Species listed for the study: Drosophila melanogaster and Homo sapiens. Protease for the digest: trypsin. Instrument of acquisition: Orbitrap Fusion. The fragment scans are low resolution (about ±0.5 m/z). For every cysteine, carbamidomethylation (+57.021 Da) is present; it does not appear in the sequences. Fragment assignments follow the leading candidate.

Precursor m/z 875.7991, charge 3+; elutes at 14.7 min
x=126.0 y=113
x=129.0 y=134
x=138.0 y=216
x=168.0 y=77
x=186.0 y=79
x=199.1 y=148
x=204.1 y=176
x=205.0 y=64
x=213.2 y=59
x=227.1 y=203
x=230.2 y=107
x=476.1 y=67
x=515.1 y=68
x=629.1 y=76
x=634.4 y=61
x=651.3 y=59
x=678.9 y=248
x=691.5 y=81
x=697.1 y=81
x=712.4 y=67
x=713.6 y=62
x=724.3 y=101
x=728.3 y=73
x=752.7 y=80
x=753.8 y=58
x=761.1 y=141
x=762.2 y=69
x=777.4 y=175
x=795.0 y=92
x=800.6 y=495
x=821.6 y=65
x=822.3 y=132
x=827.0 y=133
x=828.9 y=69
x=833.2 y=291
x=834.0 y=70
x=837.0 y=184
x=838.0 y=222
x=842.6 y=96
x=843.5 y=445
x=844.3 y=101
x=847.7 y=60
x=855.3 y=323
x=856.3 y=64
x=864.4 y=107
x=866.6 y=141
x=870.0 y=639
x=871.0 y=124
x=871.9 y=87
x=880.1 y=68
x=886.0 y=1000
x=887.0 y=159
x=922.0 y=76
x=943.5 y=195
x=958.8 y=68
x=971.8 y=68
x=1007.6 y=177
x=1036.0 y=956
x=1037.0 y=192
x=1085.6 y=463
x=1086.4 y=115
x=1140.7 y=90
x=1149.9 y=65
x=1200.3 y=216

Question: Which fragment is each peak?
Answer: y(4)+ (476.1) | y(6)+ (761.1) | y(11)++ (678.9) | y(15)++ (886.0) | y(16)++ (943.5) | y(17)++ (1007.6) | y(18)++ (1036.0) | y(19)++ (1085.6) | y(19)+++ (724.3) | y(21)+++ (800.6) | b(2)+ (227.1) | b(8)+ (855.3) | b(22)+++ (827.0) | y(1)-H2O+ (129.0) | b(14)-H2O++ (752.7) | a(2)+ (199.1) | a(7)+ (712.4) | y(10)+ or y(21)++ (1200.3) | precursor-H2O+++ (870.0) | y(6)+ isotope (762.2)

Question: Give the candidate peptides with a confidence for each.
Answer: ILTQVGKDPTTDRPTQLREEEAK
Confidence in the match: secure